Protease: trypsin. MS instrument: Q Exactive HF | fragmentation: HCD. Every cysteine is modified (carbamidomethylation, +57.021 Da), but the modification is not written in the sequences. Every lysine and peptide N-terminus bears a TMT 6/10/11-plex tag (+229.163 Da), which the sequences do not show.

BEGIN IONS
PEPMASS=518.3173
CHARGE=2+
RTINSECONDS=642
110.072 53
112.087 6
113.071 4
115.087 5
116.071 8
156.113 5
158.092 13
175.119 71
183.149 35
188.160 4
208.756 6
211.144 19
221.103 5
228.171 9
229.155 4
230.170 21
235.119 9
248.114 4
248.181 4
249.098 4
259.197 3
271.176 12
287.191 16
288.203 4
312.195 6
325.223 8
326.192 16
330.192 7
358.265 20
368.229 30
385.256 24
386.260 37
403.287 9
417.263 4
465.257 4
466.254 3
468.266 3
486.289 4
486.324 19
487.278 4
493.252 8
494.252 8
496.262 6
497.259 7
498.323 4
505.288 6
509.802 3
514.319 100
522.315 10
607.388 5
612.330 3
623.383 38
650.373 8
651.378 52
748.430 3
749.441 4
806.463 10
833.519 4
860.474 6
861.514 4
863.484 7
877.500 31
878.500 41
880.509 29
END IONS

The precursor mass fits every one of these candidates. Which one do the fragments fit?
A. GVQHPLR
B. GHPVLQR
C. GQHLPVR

Choice A, GVQHPLR.

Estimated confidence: almost certain
Fragment assignments:
| m/z | ion |
|---|---|
| 514.32 | b3 |
| 175.12 | y1 |
| 110.07 | imm. H |
| 651.38 | b4 |
| 623.38 | a4 |
| 386.26 | b2 |
| 183.15 | internal-PL-CO |
| 368.23 | y3-NH3 |
| 385.26 | y3 |
| 230.17 | whole tag |
| 358.27 | a2 |
| 211.14 | internal-PL |
| 486.32 | a3 |
| 326.19 | b4^2+ |
| 287.19 | b1 |
| 158.09 | y1-NH3 |
| 271.18 | y2-NH3 |
| 522.32 | y4 |
| 235.12 | internal-HP |
| 650.37 | y5 |
| 505.29 | y4-NH3 |
| 112.09 | imm. R-NH3 |
| 833.52 | a6 |
| 861.51 | b6 |
| 288.20 | y2 |
| 749.44 | y6 |
| 748.43 | b5 |
| 509.80 | parent-NH3^2+ |
| 259.20 | a1 |